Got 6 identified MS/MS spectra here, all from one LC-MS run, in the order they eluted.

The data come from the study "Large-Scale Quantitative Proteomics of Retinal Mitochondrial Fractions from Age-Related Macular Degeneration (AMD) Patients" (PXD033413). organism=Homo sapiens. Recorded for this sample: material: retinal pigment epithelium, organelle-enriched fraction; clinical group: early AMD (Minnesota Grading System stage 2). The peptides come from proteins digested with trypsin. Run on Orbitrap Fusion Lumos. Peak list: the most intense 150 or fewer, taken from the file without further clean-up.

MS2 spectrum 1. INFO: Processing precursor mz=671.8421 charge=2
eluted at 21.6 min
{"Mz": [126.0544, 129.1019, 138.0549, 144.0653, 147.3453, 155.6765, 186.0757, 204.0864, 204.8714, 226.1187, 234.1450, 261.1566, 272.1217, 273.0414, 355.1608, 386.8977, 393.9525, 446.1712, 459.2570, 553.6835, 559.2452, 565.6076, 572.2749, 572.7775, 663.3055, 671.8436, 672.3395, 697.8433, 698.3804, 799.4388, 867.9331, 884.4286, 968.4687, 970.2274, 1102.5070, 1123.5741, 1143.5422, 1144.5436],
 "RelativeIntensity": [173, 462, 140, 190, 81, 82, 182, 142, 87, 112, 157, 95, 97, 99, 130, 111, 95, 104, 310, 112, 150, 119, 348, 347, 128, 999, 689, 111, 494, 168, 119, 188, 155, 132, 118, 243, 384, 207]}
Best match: KAPSC[+57.0215]TPAAPQSK
Confidence: good
Peak labels:
ion	m/z
y2	234.1450
y4	459.2570
y7	698.3804
y8	799.4388
y11	1143.5422
y11++	572.2749
b9	884.4286
y1-H2O	129.1019
prec++	671.8436
internal PSC[+57.0215]T	446.1712
y11++ 13C	572.7775
prec++ 13C	672.3395
y11 13C	1144.5436

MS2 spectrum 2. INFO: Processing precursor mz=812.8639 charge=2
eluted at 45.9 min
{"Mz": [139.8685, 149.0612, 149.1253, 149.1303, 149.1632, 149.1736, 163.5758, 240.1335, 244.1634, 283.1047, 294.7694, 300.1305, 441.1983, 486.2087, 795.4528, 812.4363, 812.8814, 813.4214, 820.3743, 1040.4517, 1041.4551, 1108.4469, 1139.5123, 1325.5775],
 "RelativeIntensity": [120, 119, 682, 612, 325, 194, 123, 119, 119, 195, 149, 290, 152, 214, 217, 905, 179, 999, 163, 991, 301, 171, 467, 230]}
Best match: GNQWVGYDDQESVK
Confidence: good
Peak labels:
ion	m/z
y7	820.3743
y9	1040.4517
y10	1139.5123
y11	1325.5775
b3	300.1305
b4	486.2087
b3-NH3	283.1047
y9 13C	1041.4551

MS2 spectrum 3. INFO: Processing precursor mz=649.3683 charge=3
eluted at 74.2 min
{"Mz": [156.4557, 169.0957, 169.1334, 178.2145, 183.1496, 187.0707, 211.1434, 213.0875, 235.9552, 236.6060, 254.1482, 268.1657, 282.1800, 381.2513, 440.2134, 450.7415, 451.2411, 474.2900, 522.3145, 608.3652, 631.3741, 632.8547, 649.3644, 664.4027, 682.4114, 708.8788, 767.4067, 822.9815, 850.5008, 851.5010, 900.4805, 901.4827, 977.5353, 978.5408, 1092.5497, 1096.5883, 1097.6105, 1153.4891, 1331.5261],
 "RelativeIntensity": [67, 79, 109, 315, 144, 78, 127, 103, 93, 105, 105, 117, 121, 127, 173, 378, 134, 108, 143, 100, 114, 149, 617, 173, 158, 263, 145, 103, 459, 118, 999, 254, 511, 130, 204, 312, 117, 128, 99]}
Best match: LPAVTVTPAPVPDIKGDQK
Confidence: good
Peak labels:
ion	m/z
y8	900.4805
y8++	450.7415
y10	1096.5883
b2	211.1434
b3	282.1800
b4	381.2513
b7	682.4114
b9	850.5008
b7-H2O	664.4027
a2	183.1496
prec+++	649.3644
internal PA	169.0957
internal PD	213.0875
internal PAV	268.1657
y8++ 13C	451.2411
b9 13C	851.5010
y8 13C	901.4827

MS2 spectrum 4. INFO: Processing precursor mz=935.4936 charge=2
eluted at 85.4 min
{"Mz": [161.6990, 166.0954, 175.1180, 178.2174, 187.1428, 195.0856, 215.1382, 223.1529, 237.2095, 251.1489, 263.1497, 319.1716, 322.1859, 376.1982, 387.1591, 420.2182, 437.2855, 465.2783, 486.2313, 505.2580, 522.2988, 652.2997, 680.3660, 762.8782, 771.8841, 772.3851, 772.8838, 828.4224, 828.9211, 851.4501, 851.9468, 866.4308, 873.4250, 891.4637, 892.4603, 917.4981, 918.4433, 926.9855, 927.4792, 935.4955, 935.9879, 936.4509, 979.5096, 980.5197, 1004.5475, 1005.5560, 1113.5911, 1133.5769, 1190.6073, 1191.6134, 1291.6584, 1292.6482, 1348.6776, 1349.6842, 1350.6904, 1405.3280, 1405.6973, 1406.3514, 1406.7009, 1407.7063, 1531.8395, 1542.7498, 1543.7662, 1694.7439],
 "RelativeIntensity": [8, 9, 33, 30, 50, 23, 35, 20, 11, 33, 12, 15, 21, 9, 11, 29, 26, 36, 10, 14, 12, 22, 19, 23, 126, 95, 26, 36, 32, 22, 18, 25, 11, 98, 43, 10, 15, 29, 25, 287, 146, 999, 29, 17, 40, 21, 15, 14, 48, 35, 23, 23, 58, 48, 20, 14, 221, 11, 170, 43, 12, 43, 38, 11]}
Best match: TILHGGTGELPNFITGSR
Confidence: firm
Peak labels:
ion	m/z
y1	175.1180
y3	319.1716
y4	420.2182
y8	891.4637
y9	1004.5475
y10	1133.5769
y12	1291.6584
y13	1348.6776
y14	1405.6973
y15	1542.7498
y15++	771.8841
y16++	828.4224
b2	215.1382
b4	465.2783
b5	522.2988
b7	680.3660
b9	866.4308
b10	979.5096
b12	1190.6073
y15-H2O++	762.8782
a2	187.1428
a4	437.2855
prec-NH3++	926.9855
internal HG	195.0856
internal LH-CO	223.1529
internal LH	251.1489
y15++ 13C	772.3851
y15++ 13C2	772.8838
y16++ 13C	828.9211
y8 13C	892.4603
prec-NH3++ 13C	927.4792
b10 13C	980.5197
y9 13C	1005.5560
b12 13C	1191.6134
y13 13C	1349.6842
y13 13C2	1350.6904
y14 13C	1406.7009
y14 13C2	1407.7063
y15 13C	1543.7662

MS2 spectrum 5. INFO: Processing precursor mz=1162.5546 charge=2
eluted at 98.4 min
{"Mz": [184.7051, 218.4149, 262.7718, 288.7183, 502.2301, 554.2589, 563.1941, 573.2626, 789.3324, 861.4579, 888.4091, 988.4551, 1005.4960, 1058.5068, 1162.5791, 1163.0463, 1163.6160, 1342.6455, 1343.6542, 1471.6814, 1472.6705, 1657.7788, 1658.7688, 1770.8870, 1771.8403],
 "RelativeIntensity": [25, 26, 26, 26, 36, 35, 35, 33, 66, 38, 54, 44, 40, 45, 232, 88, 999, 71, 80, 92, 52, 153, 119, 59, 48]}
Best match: GAEGPAALWEGNLAVVSEHC[+57.0215]TR
Confidence: good
Peak labels:
ion	m/z
y4	573.2626
y6	789.3324
y7	888.4091
y9	1058.5068
y12	1342.6455
y13	1471.6814
y14	1657.7788
y15	1770.8870
y18++	1005.4960
b7	554.2589
y12 13C	1343.6542
y14 13C	1658.7688

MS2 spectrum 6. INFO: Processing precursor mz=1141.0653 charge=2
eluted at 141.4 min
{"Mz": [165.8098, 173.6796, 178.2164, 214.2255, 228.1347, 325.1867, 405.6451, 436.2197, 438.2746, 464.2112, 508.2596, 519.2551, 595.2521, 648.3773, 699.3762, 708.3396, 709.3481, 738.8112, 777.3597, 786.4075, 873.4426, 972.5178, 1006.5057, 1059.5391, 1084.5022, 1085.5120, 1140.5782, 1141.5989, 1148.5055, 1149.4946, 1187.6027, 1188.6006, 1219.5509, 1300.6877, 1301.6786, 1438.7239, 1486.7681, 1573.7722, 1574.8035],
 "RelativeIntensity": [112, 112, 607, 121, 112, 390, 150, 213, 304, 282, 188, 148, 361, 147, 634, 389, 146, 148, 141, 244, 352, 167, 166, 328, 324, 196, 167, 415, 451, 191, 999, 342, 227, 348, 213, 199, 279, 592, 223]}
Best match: [-17.0265]-QGTPPMISWIGASVSSPGPTTAR
Confidence: firm
Peak labels:
ion	m/z
y7	699.3762
y8	786.4075
y9	873.4426
y10	972.5178
y11	1059.5391
y13	1187.6027
y14	1300.6877
y15	1486.7681
y16	1573.7722
y20++	1006.5057
b5	464.2112
b6	595.2521
b7	708.3396
b8-H2O	777.3597
a5	436.2197
b7 13C	709.3481
y13 13C	1188.6006